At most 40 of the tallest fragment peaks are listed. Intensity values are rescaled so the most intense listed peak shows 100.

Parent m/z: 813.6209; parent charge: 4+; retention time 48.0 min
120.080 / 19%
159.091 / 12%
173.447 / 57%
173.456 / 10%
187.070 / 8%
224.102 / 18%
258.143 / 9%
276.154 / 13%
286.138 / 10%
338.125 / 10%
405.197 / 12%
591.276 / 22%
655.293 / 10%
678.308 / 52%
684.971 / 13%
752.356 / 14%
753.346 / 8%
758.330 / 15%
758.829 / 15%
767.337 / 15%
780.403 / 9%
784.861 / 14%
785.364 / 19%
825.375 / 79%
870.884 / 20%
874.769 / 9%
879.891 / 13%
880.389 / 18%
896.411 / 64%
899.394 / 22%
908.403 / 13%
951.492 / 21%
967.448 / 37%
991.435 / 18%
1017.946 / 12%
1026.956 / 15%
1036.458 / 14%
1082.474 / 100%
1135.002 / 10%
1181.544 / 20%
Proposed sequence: DGW[Dioxidation]HSWPIAHQWPQGPSAVDAAFSWEEK
Posterior probability: 0.10
Other candidates: DGWHSW[Dioxidation]PIAHQWPQGPSAVDAAFSWEEK, probability 0.10; DGWHSWPIAHQW[Dioxidation]PQGPSAVDAAFSWEEK, probability 0.10
Measured neutral mass: 3250.454 Da
Interpreted peaks, assuming the first:
120.080 / 19% [imm F]
159.091 / 12% [imm W]
173.447 / 57% [n/a]
173.456 / 10% [n/a]
187.070 / 8% [internal-DA]
224.102 / 18% [n/a]
258.143 / 9% [y2-H2O]
276.154 / 13% [y2]
286.138 / 10% [internal-AVD]
338.125 / 10% [n/a]
405.197 / 12% [y3]
591.276 / 22% [y4]
655.293 / 10% [n/a]
678.308 / 52% [y5]
684.971 / 13% [n/a]
752.356 / 14% [n/a]
753.346 / 8% [n/a]
758.330 / 15% [b12-H2O(2+)]
758.829 / 15% [b12-H2O(2+) 13C]
767.337 / 15% [b12(2+)]
780.403 / 9% [n/a]
784.861 / 14% [y27(4+)]
785.364 / 19% [n/a]
825.375 / 79% [y6]
870.884 / 20% [b14-H2O(2+)]
874.769 / 9% [n/a]
879.891 / 13% [b14(2+)]
880.389 / 18% [b14(2+) 13C]
896.411 / 64% [y7]
899.394 / 22% [b15-H2O(2+)]
908.403 / 13% [b15(2+)]
951.492 / 21% [n/a]
967.448 / 37% [y8]
991.435 / 18% [b17-H2O(2+)]
1017.946 / 12% [n/a]
1026.956 / 15% [b18-H2O(2+)]
1036.458 / 14% [n/a]
1082.474 / 100% [b9]
1135.002 / 10% [n/a]
1181.544 / 20% [y10]

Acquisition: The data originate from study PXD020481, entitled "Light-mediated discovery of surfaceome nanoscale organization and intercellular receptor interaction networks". Sample details: organism: Homo sapiens; material: purified holo-transferrin coupled to thiorhodamine singlet oxygen generator; biocytin-hydrazide: none; method: nanoLC reversed phase C18, Orbitrap Fusion Lumos, data-dependent acquisition. Proteolysis was carried out with trypsin. Fragmentation was done with HCD.